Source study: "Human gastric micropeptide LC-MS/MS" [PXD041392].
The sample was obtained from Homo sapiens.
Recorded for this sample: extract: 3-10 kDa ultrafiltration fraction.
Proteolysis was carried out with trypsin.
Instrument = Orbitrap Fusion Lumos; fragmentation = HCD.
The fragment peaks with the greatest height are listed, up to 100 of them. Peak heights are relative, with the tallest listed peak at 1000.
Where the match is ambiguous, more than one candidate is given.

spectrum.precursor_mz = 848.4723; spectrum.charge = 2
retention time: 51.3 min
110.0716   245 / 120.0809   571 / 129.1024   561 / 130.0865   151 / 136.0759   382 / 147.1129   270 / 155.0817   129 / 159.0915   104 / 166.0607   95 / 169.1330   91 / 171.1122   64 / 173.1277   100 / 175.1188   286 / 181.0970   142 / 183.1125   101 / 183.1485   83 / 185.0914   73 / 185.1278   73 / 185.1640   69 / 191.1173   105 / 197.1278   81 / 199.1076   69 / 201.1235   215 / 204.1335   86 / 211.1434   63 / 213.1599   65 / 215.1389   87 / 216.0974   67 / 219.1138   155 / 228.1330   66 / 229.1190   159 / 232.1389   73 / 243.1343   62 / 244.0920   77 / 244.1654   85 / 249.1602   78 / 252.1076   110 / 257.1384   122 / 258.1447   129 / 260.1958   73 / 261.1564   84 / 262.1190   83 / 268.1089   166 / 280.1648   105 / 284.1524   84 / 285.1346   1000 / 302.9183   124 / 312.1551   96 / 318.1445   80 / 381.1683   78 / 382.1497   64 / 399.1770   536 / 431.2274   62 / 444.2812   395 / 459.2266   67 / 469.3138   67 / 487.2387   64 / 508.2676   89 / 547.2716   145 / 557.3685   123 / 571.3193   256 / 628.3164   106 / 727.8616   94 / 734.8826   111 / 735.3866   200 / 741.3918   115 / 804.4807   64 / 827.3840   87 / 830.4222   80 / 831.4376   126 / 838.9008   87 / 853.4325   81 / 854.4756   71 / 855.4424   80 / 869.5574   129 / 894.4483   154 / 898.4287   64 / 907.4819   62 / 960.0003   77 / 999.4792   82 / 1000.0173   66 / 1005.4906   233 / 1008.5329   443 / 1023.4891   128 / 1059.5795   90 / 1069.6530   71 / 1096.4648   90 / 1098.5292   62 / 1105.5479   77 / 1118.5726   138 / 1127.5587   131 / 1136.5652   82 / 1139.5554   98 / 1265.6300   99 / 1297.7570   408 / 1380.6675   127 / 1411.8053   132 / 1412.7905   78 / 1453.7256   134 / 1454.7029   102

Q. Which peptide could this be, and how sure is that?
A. FHNPMSIAQILPSLK [almost certain, 99%]

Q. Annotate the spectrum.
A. 110.0716: imm(H) | 120.0809: imm(F) | 129.1024: y1-H2O | 130.0865: y1-NH3 | 147.1129: y1 | 257.1384: a2 | 260.1958: y2 | 285.1346: b2 | 381.1683: b3-H2O | 382.1497: b3-NH3 | 399.1770: b3 | 444.2812: y4 | 557.3685: y5 | 628.3164: internal-PMSIAQ | 827.3840: b7 | 869.5574: y8 | 898.4287: b8 | 1069.6530: y10 | 1139.5554: b10 | 1297.7570: y12 | 1411.8053: y13